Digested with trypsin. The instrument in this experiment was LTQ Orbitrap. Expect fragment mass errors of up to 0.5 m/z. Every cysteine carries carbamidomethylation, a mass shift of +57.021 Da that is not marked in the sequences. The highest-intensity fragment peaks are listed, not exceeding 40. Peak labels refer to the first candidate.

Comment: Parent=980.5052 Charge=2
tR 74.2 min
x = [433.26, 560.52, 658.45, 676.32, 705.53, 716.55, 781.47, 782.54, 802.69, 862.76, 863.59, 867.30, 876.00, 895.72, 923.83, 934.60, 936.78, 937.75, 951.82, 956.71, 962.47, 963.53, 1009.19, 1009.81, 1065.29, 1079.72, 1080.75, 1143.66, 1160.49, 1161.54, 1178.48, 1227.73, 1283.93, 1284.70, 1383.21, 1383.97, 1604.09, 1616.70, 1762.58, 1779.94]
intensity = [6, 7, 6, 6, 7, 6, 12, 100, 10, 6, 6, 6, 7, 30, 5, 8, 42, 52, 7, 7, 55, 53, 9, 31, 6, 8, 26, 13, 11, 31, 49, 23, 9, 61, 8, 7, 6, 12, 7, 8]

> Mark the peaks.
y6 782.54
y7 +L 895.72
y8 +N 1009.81
y9 +A 1080.75
y10 +F 1227.73
y11 +G 1284.70
y14 +GYV 1604.09
y14(2+) 802.69
y15(2+) +E 867.30
y16(2+) +L 923.83
b6 676.32
b11 1178.48
b15 1616.70
b16 +Y 1779.94
b5-17 560.52
b6-18 658.45
b7-17 716.55
b8-17 863.59
b9-17 934.60
b11-18 1160.49
b11-17 1161.54
a7 705.53

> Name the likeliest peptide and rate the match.
NLEGYVGFANLPNQVYR[+6.0201] (prob. 0.99)

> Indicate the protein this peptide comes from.
Septin-7 (Septin7, O55131), residues 25 to 41.

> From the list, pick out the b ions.
b6, b11, b15 and b16.

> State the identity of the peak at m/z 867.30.
Identity of m/z 867.30: y15(2+) - the last 15 residues (EGYVGFANLPNQVYR), charge 2+.